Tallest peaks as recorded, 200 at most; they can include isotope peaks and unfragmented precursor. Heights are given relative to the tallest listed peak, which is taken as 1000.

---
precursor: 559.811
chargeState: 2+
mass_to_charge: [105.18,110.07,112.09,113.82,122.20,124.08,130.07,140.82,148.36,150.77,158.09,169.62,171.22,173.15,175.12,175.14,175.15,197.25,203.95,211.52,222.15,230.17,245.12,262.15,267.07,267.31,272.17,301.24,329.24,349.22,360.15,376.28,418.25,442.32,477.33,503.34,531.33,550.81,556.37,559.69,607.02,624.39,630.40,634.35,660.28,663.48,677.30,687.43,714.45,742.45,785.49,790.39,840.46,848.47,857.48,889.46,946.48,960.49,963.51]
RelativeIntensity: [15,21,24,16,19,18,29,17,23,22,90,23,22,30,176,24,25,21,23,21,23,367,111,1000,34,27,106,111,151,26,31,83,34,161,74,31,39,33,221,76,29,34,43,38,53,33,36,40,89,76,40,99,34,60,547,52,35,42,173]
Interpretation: (tmt)-VLNWDSR
Assignment confidence: firm, 99%
Modified residues: a TMT 6/10/11-plex tag on the N-terminus
Chemical formula: C47[13C]4H80N13[15N]O14
Theoretical neutral mass: 1117.6083 Da
Share of listed intensity explained: 69%
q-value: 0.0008
Protein match: Ras-related protein Rab (RAB32, A0A8C0Q9H7)
Location: 66-72
Species: Canis lupus
Order not shown by the fragments: none
Peaks accounted for: Imm-R-NH3 = 112.09; y_1-NH3+ = 158.09; y_1+ = 175.12; tag ion = 230.17; y_2-NH3+ = 245.12; y_2+ = 262.15; a_1+ = 301.24; b_1+ = 329.24; y_3-NH3+ = 360.15; b_2+ = 442.32; precursor-H2O++ = 550.81; b_3+ = 556.37; y_5-NH3+ = 660.28; y_5+ = 677.30; a_4+ = 714.45; b_4+ = 742.45; y_6+ = 790.39; b_5-NH3+ = 840.46; b_5+ = 857.48

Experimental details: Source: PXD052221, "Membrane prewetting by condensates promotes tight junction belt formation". Organism(s): Canis lupus familiaris. Sample conditions: strain: MDCK-II. The digesting enzyme was trypsin. The mass spectrometer used for acquisition was Orbitrap Fusion Lumos.